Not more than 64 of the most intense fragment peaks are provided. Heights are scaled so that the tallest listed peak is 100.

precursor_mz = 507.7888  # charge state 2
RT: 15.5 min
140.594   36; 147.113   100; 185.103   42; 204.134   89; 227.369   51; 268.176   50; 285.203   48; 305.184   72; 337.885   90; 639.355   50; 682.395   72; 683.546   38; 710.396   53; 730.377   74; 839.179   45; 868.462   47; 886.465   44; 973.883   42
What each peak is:
* 147.11 = y1
* 204.13 = y2
* 268.18 = b2-NH3
* 285.20 = b2
* 305.18 = y3
* 639.36 = b6
* 682.40 = a7
* 710.40 = b7
* 730.38 = y8
* 868.46 = b9
* 886.47 = y9
Candidates:
  KRPGAEATGK [very strong, 99%]
Calculated monoisotopic mass: 1013.5618 Da
Mass error: +1.2 ppm
Matched intensity: 67%
Cleavages seen: 6 of 9
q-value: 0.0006
Protein match: Ephrin type-B receptor 4 (EPHB4, P54760)
Protein's organism: Homo sapiens
Neutral mass: 1013.563 Da
Order taken from the database: P3-E6

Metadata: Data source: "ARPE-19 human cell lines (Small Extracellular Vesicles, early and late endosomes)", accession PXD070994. The biological material was derived from Homo sapiens. Sample conditions: strain: ARPE-19; material: late endosomes; genotype: wild type. Digest: trypsin. The instrument was Q Exactive HF.